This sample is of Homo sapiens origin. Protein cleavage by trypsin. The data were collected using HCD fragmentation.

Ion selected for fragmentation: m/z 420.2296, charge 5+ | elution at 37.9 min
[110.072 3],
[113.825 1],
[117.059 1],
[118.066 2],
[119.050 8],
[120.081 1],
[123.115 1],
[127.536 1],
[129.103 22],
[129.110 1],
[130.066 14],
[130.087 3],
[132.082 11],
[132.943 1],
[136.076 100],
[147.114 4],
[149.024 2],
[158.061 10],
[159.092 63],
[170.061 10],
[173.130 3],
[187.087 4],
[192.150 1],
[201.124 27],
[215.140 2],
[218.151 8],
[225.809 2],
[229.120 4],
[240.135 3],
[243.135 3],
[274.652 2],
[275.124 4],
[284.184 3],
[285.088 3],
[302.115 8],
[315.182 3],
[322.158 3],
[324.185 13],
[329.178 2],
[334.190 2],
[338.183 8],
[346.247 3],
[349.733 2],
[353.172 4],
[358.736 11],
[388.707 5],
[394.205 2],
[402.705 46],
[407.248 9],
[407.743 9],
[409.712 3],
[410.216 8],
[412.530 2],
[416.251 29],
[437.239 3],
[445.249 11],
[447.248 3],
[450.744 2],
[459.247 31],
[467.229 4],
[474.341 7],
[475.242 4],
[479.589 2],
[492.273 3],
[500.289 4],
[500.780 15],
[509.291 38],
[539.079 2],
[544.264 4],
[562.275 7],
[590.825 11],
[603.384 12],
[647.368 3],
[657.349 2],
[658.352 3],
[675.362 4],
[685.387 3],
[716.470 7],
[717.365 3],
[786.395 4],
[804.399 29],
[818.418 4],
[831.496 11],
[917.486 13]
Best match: VTHHSIELYWDLEKKAK (99%)
Modified residues: none
Chemical formula: C97H149N25O27
Precursor error: +2.9 ppm
Matched intensity: 78%
Bonds covered: 15 of 16
From protein: Fibronectin type 3 and ankyrin repeat domains protein 1 (FANK1, Q8TC84)
Protein positions: 20-36
Observed mass: 2096.112 Da
Order not fixed by the main ion series: V1-T2
Assigned peaks: imm H 110.072, y1-H2O 129.103, y1-NH3 130.087, imm Y 136.076, y1 147.114, imm W 159.092, a2 173.130, b2 201.124, int(IE-CO) 215.140, y2 218.151, b4-H2O 2+ 229.120, int(IE) 243.135, int(HH) 275.124, int(WD) 302.115, b6-H2O 2+ 329.178, b3 338.183, y3 346.247, y6-H2O 2+ 349.733, y6 2+ 358.736, b7 2+ 402.705, y7-H2O 2+ 407.248, y7-NH3 2+ 407.743, y7 2+ 416.251, a4 447.248, b8 2+ 459.247, int(HSIE) 467.229, y4 474.341, b4 475.242, y8-H2O 2+ 500.289, y8-NH3 2+ 500.780, y8 2+ 509.291, b5-H2O 544.264, b5 562.275, y9 2+ 590.825, y5 603.384, y10 2+ 647.368, b6-H2O 657.349, b6 675.362, y6 716.470, b7-H2O 786.395, b7 804.399, y7 831.496, b8 917.486